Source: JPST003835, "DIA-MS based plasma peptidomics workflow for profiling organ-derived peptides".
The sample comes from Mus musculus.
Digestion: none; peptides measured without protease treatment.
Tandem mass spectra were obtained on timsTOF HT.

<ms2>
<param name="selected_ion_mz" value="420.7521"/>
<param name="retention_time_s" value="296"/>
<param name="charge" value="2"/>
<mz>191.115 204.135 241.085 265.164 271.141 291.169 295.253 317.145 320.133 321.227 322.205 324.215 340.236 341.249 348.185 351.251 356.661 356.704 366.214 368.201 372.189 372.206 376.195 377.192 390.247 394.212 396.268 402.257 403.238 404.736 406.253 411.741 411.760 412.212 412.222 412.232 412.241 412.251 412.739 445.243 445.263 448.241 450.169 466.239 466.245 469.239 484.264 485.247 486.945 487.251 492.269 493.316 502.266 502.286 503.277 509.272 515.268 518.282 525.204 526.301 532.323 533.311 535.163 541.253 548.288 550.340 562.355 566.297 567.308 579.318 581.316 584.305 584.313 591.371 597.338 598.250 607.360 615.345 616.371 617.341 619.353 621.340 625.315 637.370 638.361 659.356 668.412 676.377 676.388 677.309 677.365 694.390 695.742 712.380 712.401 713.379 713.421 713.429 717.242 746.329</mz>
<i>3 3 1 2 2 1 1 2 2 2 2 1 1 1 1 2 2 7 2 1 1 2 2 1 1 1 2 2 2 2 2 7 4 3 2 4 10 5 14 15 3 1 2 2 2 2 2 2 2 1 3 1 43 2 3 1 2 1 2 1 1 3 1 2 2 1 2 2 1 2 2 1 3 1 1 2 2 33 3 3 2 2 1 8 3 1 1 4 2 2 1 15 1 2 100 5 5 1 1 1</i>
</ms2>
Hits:
1. KPLGPGSGK: high, 99%
PTMs: none
Elemental formula: C37H65N11O11
Precursor mass error: +3.7 ppm
Share of listed intensity explained: 60%
Species: Mus musculus
Measured neutral mass: 839.490 Da
Residues the ladder does not order: none
Labelled peaks:
y8: 712.40
y6: 502.27
y7: 615.35
y5: 445.24
b8: 694.39
precursor-NH3++: 412.24
b7: 637.37
y8++: 356.70
b8-H2O: 676.38
b6-NH3: 533.31
y2: 204.14
b4: 396.27
b7-H2O: 619.35
b3-H2O: 321.23
y7-H2O: 597.34
b6: 550.34
PLGPGS internal: 509.27
b6-H2O: 532.32
y4: 348.19
b8-NH3: 677.37
b5: 493.32
y3: 291.17